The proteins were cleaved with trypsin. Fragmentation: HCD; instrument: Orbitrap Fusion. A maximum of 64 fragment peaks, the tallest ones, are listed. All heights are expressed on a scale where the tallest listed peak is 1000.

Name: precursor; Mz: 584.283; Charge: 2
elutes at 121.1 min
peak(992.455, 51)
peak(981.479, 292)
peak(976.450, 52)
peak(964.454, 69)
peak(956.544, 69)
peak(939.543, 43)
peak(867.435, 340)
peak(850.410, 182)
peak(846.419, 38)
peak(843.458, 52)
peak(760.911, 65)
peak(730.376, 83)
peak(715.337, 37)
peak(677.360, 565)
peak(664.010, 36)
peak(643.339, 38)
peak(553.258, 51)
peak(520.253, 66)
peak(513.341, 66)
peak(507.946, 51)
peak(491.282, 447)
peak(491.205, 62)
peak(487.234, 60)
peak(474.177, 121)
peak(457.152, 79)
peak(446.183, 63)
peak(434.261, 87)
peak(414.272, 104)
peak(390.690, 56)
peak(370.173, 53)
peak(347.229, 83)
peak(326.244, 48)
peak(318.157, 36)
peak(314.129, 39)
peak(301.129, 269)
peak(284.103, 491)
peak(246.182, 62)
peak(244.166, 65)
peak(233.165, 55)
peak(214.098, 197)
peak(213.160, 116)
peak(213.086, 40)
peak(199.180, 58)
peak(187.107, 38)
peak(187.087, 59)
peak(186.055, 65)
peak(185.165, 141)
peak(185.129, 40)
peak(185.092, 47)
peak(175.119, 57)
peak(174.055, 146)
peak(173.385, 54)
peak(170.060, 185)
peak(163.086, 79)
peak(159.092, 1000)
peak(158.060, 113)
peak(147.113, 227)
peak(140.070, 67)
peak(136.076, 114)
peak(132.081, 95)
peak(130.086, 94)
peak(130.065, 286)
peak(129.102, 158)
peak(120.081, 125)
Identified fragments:
159.09 immonium W
677.36 y6
284.10 b2-NH3
491.28 y5
867.44 y7
981.48 y8
301.13 b2
147.11 y1
850.41 y7-NH3
129.10 y1-H2O
474.18 b3-NH3
130.09 y1-NH3
434.26 y4
347.23 y3
964.45 y8-NH3
491.21 b3
246.18 y2
Plausible peptides:
- WNW[Trp->Kynurenin]WGSTVK | good, 90%
PTMs: oxidation to kynurenine on W3 | Chemical formula: C56H74N14O14 | Matched intensity: 56% | Cleavages seen: 8 of 8 | Neutral mass: 1166.551 Da | Order taken from the database: none